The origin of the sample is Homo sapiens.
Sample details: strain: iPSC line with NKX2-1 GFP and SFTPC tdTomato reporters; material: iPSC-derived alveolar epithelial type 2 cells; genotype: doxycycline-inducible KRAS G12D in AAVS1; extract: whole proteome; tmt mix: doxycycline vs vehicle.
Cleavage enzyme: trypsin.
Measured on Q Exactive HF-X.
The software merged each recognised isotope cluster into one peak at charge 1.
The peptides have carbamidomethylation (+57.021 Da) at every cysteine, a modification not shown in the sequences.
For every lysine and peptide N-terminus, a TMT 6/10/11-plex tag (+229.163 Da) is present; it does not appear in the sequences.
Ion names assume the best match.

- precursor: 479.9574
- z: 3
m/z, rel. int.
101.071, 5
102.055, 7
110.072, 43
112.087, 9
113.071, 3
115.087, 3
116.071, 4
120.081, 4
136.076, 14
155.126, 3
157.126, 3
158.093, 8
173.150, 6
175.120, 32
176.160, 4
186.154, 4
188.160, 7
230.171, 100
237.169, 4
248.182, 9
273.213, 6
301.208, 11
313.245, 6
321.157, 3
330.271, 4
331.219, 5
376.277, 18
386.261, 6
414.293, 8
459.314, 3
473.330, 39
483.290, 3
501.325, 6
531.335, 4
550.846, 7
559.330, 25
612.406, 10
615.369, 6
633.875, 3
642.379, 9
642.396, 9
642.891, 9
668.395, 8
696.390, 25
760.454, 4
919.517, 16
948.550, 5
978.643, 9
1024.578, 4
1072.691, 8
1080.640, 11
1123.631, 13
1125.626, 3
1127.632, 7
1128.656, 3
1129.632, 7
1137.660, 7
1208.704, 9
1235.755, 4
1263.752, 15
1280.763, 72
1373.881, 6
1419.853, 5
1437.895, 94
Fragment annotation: {"Q immonium": 101.071, "R-NH3 immonium": 112.087, "Y immonium": 136.076, "y_1-NH3": 158.093, "y_1": 175.120, "whole tag": 230.171, "a_1": 273.213, "b_1": 301.208, "y_2-NH3": 321.157, "b_2": 414.293, "a_3": 473.330, "b_3": 501.325, "b_6++": 550.846, "b_4": 615.369, "y_6": 1024.578, "y_7": 1137.660, "a_7": 1235.755, "b_7": 1263.752}
Sequence: ALSNQKYR [firm]
Precursor error: -0.1 ppm
Bond coverage: 6 of 7
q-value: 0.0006